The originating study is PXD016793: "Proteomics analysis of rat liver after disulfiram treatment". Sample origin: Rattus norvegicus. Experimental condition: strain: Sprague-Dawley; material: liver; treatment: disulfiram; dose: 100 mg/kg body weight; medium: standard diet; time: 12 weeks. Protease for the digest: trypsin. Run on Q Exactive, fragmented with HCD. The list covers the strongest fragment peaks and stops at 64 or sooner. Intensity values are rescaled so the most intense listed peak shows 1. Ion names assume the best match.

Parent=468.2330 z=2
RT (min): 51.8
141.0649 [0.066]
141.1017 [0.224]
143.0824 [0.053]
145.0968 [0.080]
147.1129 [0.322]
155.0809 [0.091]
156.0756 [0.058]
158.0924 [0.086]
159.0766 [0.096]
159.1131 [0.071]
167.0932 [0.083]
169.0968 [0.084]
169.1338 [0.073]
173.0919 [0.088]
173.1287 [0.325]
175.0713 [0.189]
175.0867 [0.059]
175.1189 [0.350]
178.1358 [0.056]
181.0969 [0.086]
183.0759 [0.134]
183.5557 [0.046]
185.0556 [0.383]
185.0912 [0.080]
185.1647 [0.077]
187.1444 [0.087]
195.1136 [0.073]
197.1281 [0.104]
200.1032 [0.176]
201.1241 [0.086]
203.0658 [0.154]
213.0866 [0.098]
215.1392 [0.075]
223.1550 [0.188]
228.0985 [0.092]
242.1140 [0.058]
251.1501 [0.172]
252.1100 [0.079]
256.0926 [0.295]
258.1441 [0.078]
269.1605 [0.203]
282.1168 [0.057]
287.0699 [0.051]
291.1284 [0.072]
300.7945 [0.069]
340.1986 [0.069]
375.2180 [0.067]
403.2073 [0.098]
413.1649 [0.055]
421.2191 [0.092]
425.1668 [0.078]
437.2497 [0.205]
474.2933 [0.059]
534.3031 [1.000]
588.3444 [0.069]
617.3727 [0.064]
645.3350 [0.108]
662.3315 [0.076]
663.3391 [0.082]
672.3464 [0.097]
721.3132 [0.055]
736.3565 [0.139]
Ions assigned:
a2	175.0713
b2-H2O	185.0556
b2	203.0658
y2-H2O	251.1501
b3-H2O	256.0926
y2	269.1605
y3	340.1986
internal PPAH	403.2073
y4	437.2497
y5	534.3031
y6-NH3	645.3350
Peptide call: DSAQPPAHL
Probability correct: 0.99
Formula: C40H62N12O14; Calculated monoisotopic mass: 934.4508 Da; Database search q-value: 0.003; Protein match: Copper chaperone for superoxide dismutase (Ccs, Q9JK72); Location: 266-274; Species: Rattus norvegicus; Precursor neutral mass: 934.451 Da; Residues whose order the peaks leave open: D1-S2, A3-Q4, H8-L9